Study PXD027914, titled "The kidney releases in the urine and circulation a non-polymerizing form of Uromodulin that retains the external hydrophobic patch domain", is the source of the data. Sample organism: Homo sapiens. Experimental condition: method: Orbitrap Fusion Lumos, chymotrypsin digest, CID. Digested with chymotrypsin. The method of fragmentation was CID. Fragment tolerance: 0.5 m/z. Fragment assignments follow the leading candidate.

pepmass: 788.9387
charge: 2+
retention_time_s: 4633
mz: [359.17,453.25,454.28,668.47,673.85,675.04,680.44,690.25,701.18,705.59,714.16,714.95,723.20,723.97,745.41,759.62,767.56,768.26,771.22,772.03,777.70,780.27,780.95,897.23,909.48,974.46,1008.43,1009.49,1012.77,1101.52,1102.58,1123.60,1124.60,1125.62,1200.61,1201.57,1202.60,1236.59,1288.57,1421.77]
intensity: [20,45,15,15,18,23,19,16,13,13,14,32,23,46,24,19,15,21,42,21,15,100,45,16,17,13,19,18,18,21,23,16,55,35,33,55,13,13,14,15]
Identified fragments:
* 453.25 = y4
* 680.44 = y6
* 909.48 = y8
* 1008.43 = y9
* 1123.60 = y10
* 1236.59 = y11
* 668.47 = b6
* 1124.60 = b10
* 1421.77 = b13
* 780.27 = precursor-H2O(2+)
* 1125.62 = b10 iso1
Candidate peptides:
* IKVLDVNDNIPSIH - 99%
Formula: C70H117N19O22; Calculated monoisotopic mass: 1575.8621 Da; Precursor error: +0.5 ppm; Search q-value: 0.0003; Termini: one end was not made by the enzyme